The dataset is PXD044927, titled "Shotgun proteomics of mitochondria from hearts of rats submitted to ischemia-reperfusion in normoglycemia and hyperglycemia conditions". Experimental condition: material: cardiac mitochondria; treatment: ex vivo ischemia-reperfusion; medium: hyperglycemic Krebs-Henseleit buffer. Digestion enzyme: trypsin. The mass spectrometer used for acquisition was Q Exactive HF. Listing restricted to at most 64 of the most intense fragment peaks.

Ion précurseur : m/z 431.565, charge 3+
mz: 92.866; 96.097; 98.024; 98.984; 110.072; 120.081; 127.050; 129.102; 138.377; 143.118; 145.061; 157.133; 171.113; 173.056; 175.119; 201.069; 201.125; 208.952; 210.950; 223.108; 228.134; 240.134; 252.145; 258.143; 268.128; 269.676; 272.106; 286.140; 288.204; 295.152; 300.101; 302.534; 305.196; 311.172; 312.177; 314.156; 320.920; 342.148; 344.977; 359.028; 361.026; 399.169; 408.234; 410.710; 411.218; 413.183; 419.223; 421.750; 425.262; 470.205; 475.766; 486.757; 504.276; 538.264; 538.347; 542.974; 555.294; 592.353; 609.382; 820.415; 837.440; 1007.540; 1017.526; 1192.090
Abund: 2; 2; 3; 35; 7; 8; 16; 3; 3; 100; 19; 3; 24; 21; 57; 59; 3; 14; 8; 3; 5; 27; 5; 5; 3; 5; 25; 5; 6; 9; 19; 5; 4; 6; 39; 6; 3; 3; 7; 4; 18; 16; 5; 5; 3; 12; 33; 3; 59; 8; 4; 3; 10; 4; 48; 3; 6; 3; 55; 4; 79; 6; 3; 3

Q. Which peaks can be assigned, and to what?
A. y1+ +R = 175.119, y2+ +H = 312.177, y3+ +I = 425.262, y4+ +L = 538.347, y4++ = 269.676, y5+ +A = 609.382, y5++ = 305.196, y6+ +C(nem) = 837.440, y6++ = 419.223, y7++ +L = 475.766, y8+ +G = 1007.540, y8++ = 504.276, b2+ +DG = 173.056, b3+ +L = 286.140, y2-NH3+ = 295.152, y3-NH3+ = 408.234, y5-NH3+ = 592.353, y6-NH3+ = 820.415, y6-NH3++ = 410.710, b3-H2O+ = 268.128, a2+ = 145.061, a3+ = 258.143, int. GL-CO = 143.118, int. GL = 171.113, int. GLG = 228.134, int. C(nem)A-CO = 272.106, int. C(nem)A = 300.101, int. LC(nem)-CO = 314.156, int. LC(nem) = 342.148, int. GLC(nem) = 399.169, int. LC(nem)A = 413.183, int. GLC(nem)A = 470.205, immonium H = 110.072

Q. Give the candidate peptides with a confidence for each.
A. DGLGLC(nem)ALIHR (prob. 99%)